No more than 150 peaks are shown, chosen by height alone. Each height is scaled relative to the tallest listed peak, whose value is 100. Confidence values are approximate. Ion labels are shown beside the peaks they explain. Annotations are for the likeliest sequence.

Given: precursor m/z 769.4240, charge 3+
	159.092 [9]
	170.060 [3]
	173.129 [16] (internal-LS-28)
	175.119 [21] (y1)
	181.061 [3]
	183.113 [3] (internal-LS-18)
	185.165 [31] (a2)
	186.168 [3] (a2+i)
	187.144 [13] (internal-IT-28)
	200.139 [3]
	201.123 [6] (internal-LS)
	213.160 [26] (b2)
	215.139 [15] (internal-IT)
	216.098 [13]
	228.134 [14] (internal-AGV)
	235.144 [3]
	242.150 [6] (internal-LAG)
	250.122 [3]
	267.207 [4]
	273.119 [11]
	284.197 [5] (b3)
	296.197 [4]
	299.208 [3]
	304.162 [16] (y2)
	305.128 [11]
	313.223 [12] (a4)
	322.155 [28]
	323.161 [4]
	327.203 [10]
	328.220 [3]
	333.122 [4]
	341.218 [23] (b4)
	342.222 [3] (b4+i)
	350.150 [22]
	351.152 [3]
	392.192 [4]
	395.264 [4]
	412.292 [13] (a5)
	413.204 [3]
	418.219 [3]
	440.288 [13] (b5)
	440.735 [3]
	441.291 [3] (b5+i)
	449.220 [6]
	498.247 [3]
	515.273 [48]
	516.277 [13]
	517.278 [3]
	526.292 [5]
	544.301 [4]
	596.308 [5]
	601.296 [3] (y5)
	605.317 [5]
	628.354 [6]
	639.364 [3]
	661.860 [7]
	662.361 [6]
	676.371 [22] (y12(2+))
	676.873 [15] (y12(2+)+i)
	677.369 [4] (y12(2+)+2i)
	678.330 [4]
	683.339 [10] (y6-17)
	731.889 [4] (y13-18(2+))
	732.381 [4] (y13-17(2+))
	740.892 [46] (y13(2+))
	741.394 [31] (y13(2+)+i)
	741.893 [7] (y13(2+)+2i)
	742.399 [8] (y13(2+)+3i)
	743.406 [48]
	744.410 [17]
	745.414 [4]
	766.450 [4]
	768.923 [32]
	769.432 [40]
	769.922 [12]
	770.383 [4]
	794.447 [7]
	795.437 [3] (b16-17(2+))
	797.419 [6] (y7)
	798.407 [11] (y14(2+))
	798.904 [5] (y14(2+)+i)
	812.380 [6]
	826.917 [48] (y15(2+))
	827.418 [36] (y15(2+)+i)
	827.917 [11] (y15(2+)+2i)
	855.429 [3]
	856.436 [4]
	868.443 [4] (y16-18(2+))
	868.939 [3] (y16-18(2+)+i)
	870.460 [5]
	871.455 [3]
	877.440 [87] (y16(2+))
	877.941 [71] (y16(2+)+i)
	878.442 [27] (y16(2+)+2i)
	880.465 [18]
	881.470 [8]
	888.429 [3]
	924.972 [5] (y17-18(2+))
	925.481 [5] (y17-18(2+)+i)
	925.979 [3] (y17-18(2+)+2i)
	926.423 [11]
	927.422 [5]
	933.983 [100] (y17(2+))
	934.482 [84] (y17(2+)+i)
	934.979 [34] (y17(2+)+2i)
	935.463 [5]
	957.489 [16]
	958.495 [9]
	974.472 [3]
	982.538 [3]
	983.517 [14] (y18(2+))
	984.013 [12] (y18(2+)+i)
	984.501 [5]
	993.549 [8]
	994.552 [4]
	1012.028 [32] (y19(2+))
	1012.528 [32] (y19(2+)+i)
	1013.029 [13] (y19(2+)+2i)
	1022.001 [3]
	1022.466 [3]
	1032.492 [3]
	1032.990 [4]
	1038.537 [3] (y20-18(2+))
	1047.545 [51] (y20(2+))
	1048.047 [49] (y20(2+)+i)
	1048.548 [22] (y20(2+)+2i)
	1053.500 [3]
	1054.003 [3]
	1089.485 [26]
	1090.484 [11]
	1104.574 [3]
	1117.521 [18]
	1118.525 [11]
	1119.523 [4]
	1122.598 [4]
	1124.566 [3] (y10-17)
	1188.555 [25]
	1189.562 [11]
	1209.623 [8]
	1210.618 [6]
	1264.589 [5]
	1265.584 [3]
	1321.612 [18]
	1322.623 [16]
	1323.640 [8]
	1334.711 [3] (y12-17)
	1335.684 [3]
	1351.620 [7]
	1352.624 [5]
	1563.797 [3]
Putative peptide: VLAGVITGDEPLSTRPVPAEER [fairly confident, 90%]
Monoisotopic mass: 2305.2278 Da
Mass error: +9.7 ppm
Bonds covered: 13 of 21
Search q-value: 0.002
Source protein: ATP/GTP-binding protein (FRAAL2322, Q0RNB8)
Residues: 347-368
Observed mass: 2305.250 Da

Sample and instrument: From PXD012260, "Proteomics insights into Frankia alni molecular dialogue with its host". This sample is of Frankia alni ACN14a origin. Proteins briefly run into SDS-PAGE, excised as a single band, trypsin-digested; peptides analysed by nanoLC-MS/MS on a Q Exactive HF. Sample details: strain: ACN14a. Proteins were cut into peptides with trypsin.